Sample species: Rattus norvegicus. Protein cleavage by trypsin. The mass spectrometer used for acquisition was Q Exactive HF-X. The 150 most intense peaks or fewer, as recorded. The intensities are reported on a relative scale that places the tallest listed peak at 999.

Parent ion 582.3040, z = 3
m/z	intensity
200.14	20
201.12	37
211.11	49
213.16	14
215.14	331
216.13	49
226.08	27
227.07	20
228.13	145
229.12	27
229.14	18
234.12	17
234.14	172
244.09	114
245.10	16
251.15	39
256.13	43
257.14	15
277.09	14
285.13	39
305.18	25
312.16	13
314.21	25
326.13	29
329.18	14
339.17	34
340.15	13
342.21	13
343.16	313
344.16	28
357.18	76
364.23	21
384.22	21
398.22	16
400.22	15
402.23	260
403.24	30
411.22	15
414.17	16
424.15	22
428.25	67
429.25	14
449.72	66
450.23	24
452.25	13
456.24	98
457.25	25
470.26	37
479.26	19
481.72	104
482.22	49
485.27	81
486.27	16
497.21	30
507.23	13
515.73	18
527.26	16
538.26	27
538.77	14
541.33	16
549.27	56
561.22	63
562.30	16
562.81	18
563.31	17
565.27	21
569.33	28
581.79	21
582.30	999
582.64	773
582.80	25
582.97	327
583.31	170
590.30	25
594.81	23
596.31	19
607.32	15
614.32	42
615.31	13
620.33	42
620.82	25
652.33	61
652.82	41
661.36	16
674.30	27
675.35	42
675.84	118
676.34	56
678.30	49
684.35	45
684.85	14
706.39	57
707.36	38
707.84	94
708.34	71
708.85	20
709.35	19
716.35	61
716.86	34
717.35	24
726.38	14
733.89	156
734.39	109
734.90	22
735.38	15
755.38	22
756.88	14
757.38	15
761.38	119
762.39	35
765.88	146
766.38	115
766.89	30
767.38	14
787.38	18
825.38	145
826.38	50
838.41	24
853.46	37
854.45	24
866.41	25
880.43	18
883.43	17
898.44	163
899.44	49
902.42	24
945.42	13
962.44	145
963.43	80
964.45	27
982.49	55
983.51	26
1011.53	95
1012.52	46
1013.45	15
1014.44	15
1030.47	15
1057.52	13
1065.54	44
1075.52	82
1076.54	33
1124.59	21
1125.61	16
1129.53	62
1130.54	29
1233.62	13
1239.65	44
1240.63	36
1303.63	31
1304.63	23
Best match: TIVQDILHFEM(ox)PASK
Assignment confidence: firm
Molecular formula: C78H125N19O24S
Precursor error: +2.1 ppm
Intensity explained: 65%
Backbone bonds with an ion: 12 of 14
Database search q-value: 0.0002
Species: Rattus norvegicus
Termini: one end was not made by the enzyme
Ions assigned:
215.14 b2
216.13 y2-H2O
234.14 y2
256.13 internal PAS
305.18 y3
314.21 b3
343.16 internal VQD
344.16 internal VQD isotope
384.22 y4-H2O
398.22 internal LHF
402.23 y4
424.15 internal FEM(ox)
449.72 y8-CH4SO++
452.25 b8-NH3++
470.26 internal QDIL
479.26 internal DILH
481.72 y8++
482.22 y8++ isotope
485.27 y5-CH4SO
486.27 y5-CH4SO isotope
527.26 internal LHFE
538.26 y9++
549.27 y5
562.81 y10-CH4SO++
563.31 y10-CH4SO++ isotope
582.30 precursor+++
582.64 precursor+++ isotope
582.97 precursor+++ 2nd isotope
583.31 precursor+++ 3rd isotope
590.30 b10-NH3++
594.81 y10++
652.33 y11++
678.30 y6
684.35 y12-CH4SO++
684.85 y12-CH4SO++ isotope
707.84 y12-NH3++
708.34 y12-NH3++ isotope
716.35 y12++
756.88 y13-H2O++
757.38 y13-NH3++
761.38 y7-CH4SO
762.39 y7-CH4SO isotope
765.88 y13++
766.38 y13++ isotope
825.38 y7
826.38 y7 isotope
898.44 y8-CH4SO
899.44 y8-CH4SO isotope
945.42 y8-NH3
962.44 y8
1011.53 y9-CH4SO
1057.52 y9-H2O
1075.52 y9
1303.63 y11
1304.63 y11 isotope